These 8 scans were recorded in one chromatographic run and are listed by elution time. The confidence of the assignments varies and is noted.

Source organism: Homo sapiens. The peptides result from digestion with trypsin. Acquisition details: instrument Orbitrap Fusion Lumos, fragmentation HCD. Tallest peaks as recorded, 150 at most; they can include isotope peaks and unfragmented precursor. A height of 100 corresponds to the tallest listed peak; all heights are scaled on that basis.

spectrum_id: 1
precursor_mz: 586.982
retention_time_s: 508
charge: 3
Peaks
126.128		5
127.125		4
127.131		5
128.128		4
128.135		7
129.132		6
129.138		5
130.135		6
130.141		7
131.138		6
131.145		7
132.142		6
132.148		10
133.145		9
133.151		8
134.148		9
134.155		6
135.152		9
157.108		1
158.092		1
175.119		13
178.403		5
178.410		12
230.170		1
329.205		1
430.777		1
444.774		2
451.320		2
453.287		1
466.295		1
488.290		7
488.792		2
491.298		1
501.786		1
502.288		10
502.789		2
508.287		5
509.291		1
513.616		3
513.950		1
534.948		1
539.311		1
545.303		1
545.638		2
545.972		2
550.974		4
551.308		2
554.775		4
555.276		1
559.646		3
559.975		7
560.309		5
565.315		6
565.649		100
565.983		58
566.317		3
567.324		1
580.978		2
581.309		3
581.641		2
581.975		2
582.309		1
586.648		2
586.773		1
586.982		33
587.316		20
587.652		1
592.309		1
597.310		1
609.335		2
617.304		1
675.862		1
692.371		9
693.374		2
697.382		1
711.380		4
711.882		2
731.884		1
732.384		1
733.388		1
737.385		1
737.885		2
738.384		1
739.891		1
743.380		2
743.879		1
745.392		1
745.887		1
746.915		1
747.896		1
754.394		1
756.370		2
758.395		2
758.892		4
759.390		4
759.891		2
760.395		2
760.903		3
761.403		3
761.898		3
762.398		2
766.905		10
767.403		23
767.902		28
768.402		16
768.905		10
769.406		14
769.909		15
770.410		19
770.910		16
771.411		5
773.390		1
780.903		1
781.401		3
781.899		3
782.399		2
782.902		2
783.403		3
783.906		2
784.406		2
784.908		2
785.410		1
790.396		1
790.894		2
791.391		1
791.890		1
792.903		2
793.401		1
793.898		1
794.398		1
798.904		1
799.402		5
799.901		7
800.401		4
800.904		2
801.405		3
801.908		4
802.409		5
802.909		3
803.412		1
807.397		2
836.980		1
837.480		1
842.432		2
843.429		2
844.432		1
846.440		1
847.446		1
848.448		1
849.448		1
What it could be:
  [+304.2071]-K[+304.2071]EDM[+15.9949]TYAVR + a sodium ion in place of a proton (+21.982 Da) (site open) - weak, 40%
Ions assigned: 175.119 is y1, 508.287 is y4, 609.335 is y5, 756.370 is y6, 502.288 is b3++, 743.380 is b7++, 157.108 is y1-H2O, 158.092 is y1-NH3, 592.309 is y5-NH3, 692.371 is y6-CH4SO, 565.649 is precursor-CH4SO+++, 580.978 is precursor-H2O+++, 581.309 is precursor-NH3+++, 586.982 is precursor+++, 126.128 is reporter, 127.125 is reporter, 127.131 is reporter, 128.128 is reporter, 128.135 is reporter, 129.132 is reporter, 129.138 is reporter, 130.135 is reporter, 130.141 is reporter, 131.138 is reporter, 131.145 is reporter, 132.142 is reporter, 132.148 is reporter, 133.145 is reporter, 133.151 is reporter, 134.148 is reporter, 134.155 is reporter, 135.152 is reporter, 502.789 is b3++ M+1, 509.291 is y4 M+1, 565.983 is precursor-CH4SO+++ M+1, 566.317 is precursor-CH4SO+++ M+2, 581.641 is precursor-NH3+++ M+1, 581.975 is precursor-NH3+++ M+2, 582.309 is precursor-NH3+++ M+3, 587.316 is precursor+++ M+1, 587.652 is precursor+++ M+2, 693.374 is y6-CH4SO M+1, 743.879 is b7++ M+1

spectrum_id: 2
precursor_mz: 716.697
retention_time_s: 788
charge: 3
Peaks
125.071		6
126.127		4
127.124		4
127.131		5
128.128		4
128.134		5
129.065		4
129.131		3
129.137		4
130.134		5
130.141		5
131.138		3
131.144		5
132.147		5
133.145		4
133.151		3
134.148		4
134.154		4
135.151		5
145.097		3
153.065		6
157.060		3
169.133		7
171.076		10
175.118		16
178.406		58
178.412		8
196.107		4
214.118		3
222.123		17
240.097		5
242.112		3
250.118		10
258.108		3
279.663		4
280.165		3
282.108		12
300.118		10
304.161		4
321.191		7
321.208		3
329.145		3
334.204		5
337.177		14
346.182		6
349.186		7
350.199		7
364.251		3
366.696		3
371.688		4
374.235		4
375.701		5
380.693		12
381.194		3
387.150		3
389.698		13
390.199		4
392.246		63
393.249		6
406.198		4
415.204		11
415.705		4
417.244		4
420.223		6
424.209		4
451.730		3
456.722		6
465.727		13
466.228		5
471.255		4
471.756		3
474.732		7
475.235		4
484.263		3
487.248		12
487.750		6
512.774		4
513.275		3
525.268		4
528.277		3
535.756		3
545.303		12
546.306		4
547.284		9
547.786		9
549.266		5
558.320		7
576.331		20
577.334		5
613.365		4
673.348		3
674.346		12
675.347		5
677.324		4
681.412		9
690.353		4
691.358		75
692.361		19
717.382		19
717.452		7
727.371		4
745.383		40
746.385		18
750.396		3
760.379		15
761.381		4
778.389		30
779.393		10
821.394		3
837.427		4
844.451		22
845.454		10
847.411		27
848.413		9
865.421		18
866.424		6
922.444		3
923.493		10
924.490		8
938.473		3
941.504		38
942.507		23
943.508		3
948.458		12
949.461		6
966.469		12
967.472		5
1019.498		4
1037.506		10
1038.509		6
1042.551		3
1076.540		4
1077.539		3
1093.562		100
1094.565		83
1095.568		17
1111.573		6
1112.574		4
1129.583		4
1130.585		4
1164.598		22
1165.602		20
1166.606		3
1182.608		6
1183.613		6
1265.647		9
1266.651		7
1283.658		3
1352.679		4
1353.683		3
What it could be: none found

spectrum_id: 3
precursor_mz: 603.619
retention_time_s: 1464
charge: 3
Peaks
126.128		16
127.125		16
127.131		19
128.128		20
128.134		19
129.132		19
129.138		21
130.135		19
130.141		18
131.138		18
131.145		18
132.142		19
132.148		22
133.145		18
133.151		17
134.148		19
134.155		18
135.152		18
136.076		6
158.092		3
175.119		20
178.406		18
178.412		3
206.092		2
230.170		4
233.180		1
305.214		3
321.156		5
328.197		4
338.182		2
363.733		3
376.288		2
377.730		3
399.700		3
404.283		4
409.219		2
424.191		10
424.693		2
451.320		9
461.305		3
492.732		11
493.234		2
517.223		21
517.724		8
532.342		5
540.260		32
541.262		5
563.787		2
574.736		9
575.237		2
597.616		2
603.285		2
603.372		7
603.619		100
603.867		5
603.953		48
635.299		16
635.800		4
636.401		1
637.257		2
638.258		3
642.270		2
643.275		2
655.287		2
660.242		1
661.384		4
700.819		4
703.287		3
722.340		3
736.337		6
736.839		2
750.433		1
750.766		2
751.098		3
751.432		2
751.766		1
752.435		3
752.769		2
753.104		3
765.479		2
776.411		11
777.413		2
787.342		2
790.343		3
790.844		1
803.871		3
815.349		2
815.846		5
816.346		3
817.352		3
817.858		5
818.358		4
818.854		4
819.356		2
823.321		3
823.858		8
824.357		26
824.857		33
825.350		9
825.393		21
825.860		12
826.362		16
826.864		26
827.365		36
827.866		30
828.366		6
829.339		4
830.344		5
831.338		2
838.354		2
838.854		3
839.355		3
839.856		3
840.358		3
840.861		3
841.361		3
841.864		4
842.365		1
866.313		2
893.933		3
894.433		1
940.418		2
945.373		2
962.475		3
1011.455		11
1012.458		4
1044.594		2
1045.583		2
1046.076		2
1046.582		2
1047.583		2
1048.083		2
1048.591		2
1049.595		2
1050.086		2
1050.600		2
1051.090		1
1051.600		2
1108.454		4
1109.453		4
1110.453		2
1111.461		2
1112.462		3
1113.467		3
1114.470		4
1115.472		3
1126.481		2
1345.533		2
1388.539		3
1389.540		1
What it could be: no reliable match

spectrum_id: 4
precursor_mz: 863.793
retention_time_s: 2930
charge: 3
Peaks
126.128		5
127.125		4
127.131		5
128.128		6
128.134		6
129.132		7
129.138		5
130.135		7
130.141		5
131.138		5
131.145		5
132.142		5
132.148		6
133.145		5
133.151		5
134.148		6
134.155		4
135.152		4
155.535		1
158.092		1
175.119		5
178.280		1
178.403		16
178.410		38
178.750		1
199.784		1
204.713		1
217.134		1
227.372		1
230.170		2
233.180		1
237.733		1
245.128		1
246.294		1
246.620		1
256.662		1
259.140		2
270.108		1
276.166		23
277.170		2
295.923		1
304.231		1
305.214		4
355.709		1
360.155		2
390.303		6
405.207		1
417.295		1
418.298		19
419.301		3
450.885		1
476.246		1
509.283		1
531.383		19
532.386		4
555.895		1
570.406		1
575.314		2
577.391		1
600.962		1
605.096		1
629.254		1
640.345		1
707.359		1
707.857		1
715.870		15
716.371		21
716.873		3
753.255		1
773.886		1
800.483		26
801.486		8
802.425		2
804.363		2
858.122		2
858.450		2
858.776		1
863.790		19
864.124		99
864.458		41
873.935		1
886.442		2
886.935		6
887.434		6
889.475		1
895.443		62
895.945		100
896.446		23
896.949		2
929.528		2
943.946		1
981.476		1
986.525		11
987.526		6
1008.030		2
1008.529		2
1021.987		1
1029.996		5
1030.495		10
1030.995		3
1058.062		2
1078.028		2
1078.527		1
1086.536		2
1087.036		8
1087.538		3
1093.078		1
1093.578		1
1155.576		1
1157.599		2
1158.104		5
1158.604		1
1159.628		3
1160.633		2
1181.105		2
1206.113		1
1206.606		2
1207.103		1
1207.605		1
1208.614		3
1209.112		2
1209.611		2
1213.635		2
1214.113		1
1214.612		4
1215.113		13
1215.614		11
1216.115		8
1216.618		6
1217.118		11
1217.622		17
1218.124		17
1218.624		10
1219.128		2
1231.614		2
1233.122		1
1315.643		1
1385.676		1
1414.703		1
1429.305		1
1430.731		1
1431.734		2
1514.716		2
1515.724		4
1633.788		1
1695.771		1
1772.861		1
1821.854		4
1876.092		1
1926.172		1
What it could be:
  [+304.2071]-ILPGDPFDNSSRPSQVVAETR - very strong, 99%
Ions assigned: 175.119 is y1, 276.166 is y2, 405.207 is y3, 476.246 is y4, 575.314 is y5, 889.475 is y8, 986.525 is y9, 1430.731 is y13, 715.870 is y13++, 895.443 is y16++, 981.476 is y18++, 1029.996 is y19++, 1086.536 is y20++, 418.298 is b1, 531.383 is b2, 800.483 is b5, 1159.628 is b8, 802.425 is b12++, 1008.030 is b16++, 1093.078 is b18++, 1157.599 is b19++, 158.092 is y1-NH3, 259.140 is y2-NH3, 707.359 is y13-NH3++, 1772.861 is y16-NH3, 886.442 is y16-H2O++, 886.935 is y16-NH3++, 943.946 is y17-H2O++, 1078.028 is y20-NH3++, 390.303 is a1, 858.122 is precursor-NH3+++, 863.790 is precursor+++, 217.134 is int. PF-CO, 245.128 is int. PF, 270.108 is int. PGD, 360.155 is int. DPF, 629.254 is int. PGDPFD, 305.214 is intact tag, 126.128 is reporter, 127.125 is reporter, 127.131 is reporter, 128.128 is reporter, 128.134 is reporter, 129.132 is reporter, 129.138 is reporter, 130.135 is reporter, 130.141 is reporter, 131.138 is reporter, 131.145 is reporter, 132.142 is reporter, 132.148 is reporter, 133.145 is reporter, 133.151 is reporter, 134.148 is reporter, 134.155 is reporter, 135.152 is reporter, 277.170 is y2 M+1, 419.301 is b1 M+1, 532.386 is b2 M+1, 707.857 is y13-NH3++ M+1, 716.371 is y13++ M+1, 716.873 is y13++ M+2, 801.486 is b5 M+1, 858.450 is precursor-NH3+++ M+1, 887.434 is y16-NH3++ M+1, 895.945 is y16++ M+1, 896.446 is y16++ M+2, 896.949 is y16++ M+3, 987.526 is y9 M+1, 1008.529 is b16++ M+1, 1030.495 is y19++ M+1, 1030.995 is y19++ M+2, 1078.527 is y20-NH3++ M+1, 1093.578 is b18++ M+1, 1158.104 is b19++ M+1, 1158.604 is b19++ M+2, 1160.633 is b8 M+1, 1431.734 is y13 M+1

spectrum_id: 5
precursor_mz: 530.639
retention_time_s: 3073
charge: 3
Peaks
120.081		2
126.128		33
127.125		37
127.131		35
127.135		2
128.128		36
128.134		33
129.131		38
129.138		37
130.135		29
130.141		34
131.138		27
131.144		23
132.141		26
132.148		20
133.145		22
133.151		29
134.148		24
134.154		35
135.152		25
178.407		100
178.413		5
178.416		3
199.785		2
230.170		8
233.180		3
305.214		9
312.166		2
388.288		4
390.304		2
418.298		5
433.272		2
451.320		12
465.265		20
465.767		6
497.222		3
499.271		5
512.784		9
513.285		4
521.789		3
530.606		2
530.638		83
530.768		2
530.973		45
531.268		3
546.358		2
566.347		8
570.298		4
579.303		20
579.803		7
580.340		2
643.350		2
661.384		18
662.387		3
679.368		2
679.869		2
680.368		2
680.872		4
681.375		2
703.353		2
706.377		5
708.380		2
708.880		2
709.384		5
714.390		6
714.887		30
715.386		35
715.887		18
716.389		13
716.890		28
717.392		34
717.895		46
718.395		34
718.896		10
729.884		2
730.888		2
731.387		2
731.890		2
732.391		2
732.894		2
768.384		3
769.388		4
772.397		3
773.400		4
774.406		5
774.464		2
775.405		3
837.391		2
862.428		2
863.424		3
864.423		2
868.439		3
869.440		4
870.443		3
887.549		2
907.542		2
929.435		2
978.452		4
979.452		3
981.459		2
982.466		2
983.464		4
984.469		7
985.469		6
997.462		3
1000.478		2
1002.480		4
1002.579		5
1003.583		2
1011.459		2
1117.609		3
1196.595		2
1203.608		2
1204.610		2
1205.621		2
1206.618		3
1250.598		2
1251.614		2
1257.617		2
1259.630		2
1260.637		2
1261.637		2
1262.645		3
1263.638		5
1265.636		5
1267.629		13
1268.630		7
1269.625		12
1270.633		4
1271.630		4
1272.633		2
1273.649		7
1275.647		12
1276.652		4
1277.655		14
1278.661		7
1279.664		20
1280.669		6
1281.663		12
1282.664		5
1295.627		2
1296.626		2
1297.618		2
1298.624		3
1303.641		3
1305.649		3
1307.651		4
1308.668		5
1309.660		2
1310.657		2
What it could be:
  [+304.2071]-IQDLIDDK[+304.2071] with a sodium ion in place of a proton (+21.982 Da); the site is not settled - weak, 40%
Ions assigned: 451.320 is y1, 566.347 is y2, 703.353 is y3, 465.265 is y5++, 418.298 is b1, 546.358 is b2, 661.384 is b3, 774.464 is b4, 887.549 is b5, 390.304 is a1, 530.638 is precursor+++, 305.214 is intact tag, 126.128 is reporter, 127.125 is reporter, 127.131 is reporter, 127.135 is reporter, 128.128 is reporter, 128.134 is reporter, 129.131 is reporter, 129.138 is reporter, 130.135 is reporter, 130.141 is reporter, 131.138 is reporter, 131.144 is reporter, 132.141 is reporter, 132.148 is reporter, 133.145 is reporter, 133.151 is reporter, 134.148 is reporter, 134.154 is reporter, 135.152 is reporter, 465.767 is y5++ M+1, 530.973 is precursor+++ M+1, 662.387 is b3 M+1

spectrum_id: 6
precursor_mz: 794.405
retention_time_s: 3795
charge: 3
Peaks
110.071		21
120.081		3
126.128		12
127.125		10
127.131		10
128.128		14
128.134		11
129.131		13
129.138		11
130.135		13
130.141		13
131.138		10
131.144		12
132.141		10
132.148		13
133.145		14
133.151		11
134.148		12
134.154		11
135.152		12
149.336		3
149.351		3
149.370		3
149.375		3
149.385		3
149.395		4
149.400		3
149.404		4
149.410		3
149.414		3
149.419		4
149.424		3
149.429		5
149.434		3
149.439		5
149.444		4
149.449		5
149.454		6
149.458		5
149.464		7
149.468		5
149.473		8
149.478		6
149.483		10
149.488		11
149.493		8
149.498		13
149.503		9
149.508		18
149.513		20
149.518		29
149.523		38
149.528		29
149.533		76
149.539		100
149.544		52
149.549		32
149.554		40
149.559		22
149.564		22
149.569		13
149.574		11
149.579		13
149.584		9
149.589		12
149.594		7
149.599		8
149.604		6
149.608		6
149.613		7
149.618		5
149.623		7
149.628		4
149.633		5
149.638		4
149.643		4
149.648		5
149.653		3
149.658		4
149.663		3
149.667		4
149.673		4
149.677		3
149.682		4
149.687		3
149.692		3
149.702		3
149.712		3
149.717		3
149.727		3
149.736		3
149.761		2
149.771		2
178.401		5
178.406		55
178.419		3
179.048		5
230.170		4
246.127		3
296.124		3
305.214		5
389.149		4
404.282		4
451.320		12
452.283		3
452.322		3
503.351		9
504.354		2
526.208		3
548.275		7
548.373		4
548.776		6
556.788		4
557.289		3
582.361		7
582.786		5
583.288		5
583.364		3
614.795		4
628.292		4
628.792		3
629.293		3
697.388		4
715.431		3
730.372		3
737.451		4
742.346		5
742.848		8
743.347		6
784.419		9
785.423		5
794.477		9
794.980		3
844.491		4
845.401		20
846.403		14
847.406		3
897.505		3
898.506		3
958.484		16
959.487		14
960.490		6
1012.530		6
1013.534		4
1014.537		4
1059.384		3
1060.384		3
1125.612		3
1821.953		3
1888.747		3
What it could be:
  [+304.2071]-FYDDLHC[+57.0215]IDISDMK[+304.2071] at M+1 - strong, 90%
Ions assigned: 451.320 is y1, 582.361 is y2, 697.388 is y3, 784.419 is y4, 897.505 is y5, 1012.530 is y6, 1125.612 is y7, 452.283 is b1, 730.372 is b3, 845.401 is b4, 958.484 is b5, 548.275 is b6++, 628.292 is b7++, 742.346 is b9++, 110.071 is imm(H), 120.081 is imm(F), 305.214 is intact tag, 126.128 is reporter, 127.125 is reporter, 127.131 is reporter, 128.128 is reporter, 128.134 is reporter, 129.131 is reporter, 129.138 is reporter, 130.135 is reporter, 130.141 is reporter, 131.138 is reporter, 131.144 is reporter, 132.141 is reporter, 132.148 is reporter, 133.145 is reporter, 133.151 is reporter, 134.148 is reporter, 134.154 is reporter, 135.152 is reporter, 452.322 is y1 M+1, 548.776 is b6++ M+1, 583.364 is y2 M+1, 628.792 is b7++ M+1, 629.293 is b7++ M+2, 742.848 is b9++ M+1, 743.347 is b9++ M+2, 785.423 is y4 M+1, 846.403 is b4 M+1, 847.406 is b4 M+2, 898.506 is y5 M+1, 959.487 is b5 M+1, 960.490 is b5 M+2, 1013.534 is y6 M+1, 1014.537 is y6 M+2

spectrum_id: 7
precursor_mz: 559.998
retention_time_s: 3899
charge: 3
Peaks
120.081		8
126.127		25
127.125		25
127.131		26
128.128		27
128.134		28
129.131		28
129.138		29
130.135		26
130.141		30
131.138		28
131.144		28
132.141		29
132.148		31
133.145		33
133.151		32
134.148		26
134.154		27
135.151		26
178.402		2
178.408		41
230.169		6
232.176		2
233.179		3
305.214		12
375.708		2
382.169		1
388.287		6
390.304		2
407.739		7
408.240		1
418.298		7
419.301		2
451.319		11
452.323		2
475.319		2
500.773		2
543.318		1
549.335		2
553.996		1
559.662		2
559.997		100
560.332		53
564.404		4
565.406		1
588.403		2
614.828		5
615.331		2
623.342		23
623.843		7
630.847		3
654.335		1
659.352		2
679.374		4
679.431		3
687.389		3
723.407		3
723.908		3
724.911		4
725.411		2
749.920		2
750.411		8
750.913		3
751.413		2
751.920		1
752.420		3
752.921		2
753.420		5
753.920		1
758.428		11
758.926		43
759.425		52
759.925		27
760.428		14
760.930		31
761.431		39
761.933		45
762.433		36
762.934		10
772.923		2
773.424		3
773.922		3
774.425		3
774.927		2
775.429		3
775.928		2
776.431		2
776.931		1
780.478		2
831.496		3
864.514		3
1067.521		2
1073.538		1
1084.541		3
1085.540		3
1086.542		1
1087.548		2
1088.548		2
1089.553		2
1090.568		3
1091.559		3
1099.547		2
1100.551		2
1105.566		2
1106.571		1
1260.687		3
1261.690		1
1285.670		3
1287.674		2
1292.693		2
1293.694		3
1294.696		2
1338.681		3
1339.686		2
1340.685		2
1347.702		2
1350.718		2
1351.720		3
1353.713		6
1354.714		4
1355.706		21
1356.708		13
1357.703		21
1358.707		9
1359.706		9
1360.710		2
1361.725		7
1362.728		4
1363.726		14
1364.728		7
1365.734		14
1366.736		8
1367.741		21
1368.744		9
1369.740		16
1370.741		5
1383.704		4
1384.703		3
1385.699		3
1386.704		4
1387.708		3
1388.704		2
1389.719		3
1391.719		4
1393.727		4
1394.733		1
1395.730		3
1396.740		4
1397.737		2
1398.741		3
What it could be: unknown

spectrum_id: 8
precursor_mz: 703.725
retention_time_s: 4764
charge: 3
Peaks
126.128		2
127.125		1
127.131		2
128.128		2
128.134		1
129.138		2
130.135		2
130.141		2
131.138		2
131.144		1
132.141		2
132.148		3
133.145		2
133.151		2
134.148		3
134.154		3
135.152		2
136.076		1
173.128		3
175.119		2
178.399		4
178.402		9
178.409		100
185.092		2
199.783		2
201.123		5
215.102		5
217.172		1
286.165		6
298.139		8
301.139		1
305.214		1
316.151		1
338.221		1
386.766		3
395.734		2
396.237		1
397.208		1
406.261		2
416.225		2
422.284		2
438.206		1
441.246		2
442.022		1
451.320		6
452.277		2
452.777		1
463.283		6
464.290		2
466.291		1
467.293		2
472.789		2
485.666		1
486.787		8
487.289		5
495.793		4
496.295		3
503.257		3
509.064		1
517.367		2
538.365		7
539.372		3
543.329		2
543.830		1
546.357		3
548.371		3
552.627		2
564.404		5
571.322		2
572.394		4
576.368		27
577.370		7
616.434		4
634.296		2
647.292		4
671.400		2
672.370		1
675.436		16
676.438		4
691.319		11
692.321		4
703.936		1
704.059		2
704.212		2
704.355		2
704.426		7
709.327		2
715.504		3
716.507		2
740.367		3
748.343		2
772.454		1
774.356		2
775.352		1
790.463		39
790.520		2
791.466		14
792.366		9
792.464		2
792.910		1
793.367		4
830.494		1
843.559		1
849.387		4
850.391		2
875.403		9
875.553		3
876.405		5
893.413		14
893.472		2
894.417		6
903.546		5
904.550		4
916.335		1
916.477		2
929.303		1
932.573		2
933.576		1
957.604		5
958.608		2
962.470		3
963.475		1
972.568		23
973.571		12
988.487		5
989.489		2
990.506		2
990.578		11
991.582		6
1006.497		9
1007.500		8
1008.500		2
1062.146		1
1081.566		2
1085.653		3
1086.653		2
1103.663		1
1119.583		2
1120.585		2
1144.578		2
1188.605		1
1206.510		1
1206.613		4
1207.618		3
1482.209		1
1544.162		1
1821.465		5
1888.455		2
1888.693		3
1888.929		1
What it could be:
  [+304.2071]-TGIVDISILTTGMSAT[-18.0106]SR - weak, 55%
  [+304.2071]-TGIVDISILTTGMSATS[-18.0106]R - very weak, 30%
  [+304.2071]-TGIVDISILTTGMS[-18.0106]ATSR - very weak, 5%
The fragments leave the site open.
Ions assigned (first sequence): 175.119 is y1, 416.225 is y4, 503.257 is y5, 634.296 is y6, 691.319 is y7, 792.366 is y8, 893.413 is y9, 1006.497 is y10, 1119.583 is y11, 1206.613 is y12, 406.261 is b1, 463.283 is b2, 576.368 is b3, 675.436 is b4, 790.463 is b5, 903.546 is b6, 990.578 is b7, 1103.663 is b8, 774.356 is y8-H2O, 875.403 is y9-H2O, 438.206 is y9-H2O++, 988.487 is y10-H2O, 1188.605 is y12-H2O, 772.454 is b5-H2O, 972.568 is b7-H2O, 1085.653 is b8-H2O, 548.371 is a3, 875.553 is a6, 173.128 is int. IS-CO, 201.123 is int. IS, 215.102 is int. VD, 298.139 is int. DIS-H2O, 316.151 is int. DIS, 305.214 is intact tag, 126.128 is reporter, 127.125 is reporter, 127.131 is reporter, 128.128 is reporter, 128.134 is reporter, 129.138 is reporter, 130.135 is reporter, 130.141 is reporter, 131.138 is reporter, 131.144 is reporter, 132.141 is reporter, 132.148 is reporter, 133.145 is reporter, 133.151 is reporter, 134.148 is reporter, 134.154 is reporter, 135.152 is reporter, 464.290 is b2 M+1, 577.370 is b3 M+1, 676.438 is b4 M+1, 692.321 is y7 M+1, 775.352 is y8-H2O M+1, 791.466 is b5 M+1, 792.464 is b5 M+2, 793.367 is y8 M+1, 876.405 is y9-H2O M+1, 894.417 is y9 M+1, 904.550 is b6 M+1, 973.571 is b7-H2O M+1, 989.489 is y10-H2O M+1, 991.582 is b7 M+1, 1007.500 is y10 M+1, 1008.500 is y10 M+2, 1086.653 is b8-H2O M+1, 1120.585 is y11 M+1, 1207.618 is y12 M+1